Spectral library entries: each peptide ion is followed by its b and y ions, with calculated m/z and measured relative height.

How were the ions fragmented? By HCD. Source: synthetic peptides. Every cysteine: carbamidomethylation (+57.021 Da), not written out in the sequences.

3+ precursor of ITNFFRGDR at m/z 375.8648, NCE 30
1) 175.1190  16 y1+
2) 215.1390  2 b2+
3) 325.6721  2 y5++
4) 347.1674  4 y3+
5) 399.2063  5 y6++
6) 456.2278  31 y7++
7) 506.7516  100 y8++

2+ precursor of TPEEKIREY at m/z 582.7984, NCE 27
1) 199.1077  12 b2+
2) 328.1503  8 b3+
3) 419.2269  2 y6++
4) 427.7402  4 b7++
5) 457.1929  8 b4+
6) 467.2249  11 y3+
7) 483.7482  19 y7++
8) 492.2614  11 b8++
9) 532.2745  100 y8++
10) 580.3090  18 y4+
11) 585.2878  5 b5+
12) 698.3719  4 b6+
13) 708.4039  16 y5+
14) 837.4465  24 y6+
15) 854.4730  2 b7+
16) 966.4891  22 y7+
17) 1063.5419  3 y8+

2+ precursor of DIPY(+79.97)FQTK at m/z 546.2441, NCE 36
1) 147.1128  12 y1+
2) 229.1183  5 b2+
3) 248.1605  10 y2+
4) 376.2191  4 y3+
5) 432.1886  100 y6++
6) 523.2875  16 y4+
7) 766.3171  19 y5+
8) 863.3699  40 y6+

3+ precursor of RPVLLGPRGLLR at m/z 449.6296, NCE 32
1) 175.1190  27 y1+
2) 254.1611  1 b2+
3) 288.2030  2 y2+
4) 290.2025  1 b5++
5) 318.7132  1 b6++
6) 353.2296  9 b3+
7) 356.2348  2 y6++
8) 384.7456  3 y7++
9) 401.2871  1 y3+
10) 441.2876  4 y8++
11) 445.2902  5 b8++
12) 458.3085  14 y4+
13) 466.3136  29 b4+
14) 473.8009  4 b9++
15) 497.8297  9 y9++
16) 530.3429  16 b10++
17) 547.3638  10 y10++
18) 579.3977  8 b5+
19) 586.8849  23 b11++
20) 595.8903  100 y11++
21) 636.4191  14 b6+

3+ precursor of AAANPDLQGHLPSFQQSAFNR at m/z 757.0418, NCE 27
1) 143.0815  23 b2+
2) 175.1190  2 y1+
3) 214.1186  14 b3+
4) 289.1619  2 y2+
5) 328.1616  17 b4+
6) 436.2303  4 y3+
7) 488.2358  2 b10++
8) 499.2462  1 y8++
9) 507.2674  4 y4+
10) 591.2885  12 y10++
11) 594.2994  12 y5+
12) 647.8306  3 y11++
13) 710.3544  2 b14++
14) 716.3600  2 y12++
15) 722.3580  13 y6+
16) 744.8707  6 y13++
17) 808.9000  5 y14++
18) 850.4166  6 y7+
19) 865.4421  8 y15++
20) 922.9556  7 y16++
21) 971.4819  100 y17++
22) 975.4643  2 b10+
23) 997.4850  2 y8+
24) 1028.5034  14 y18++
25) 1064.0220  13 y19++
26) 1084.5171  2 y9+
27) 1088.5483  2 b11+
28) 1181.5698  24 y10+
29) 1294.6538  4 y11+
30) 1488.7343  1 y13+

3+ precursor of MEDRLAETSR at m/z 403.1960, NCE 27
1) 175.1190  3 y1+
2) 261.0904  2 b2+
3) 262.1510  2 y2+
4) 363.1987  7 y3+
5) 416.7354  10 y7++
6) 474.2489  38 y8++
7) 492.2412  6 y4+
8) 532.2184  2 b4+
9) 538.7702  100 y9++
10) 563.2784  4 y5+
11) 676.3624  2 y6+
12) 716.3396  1 b6+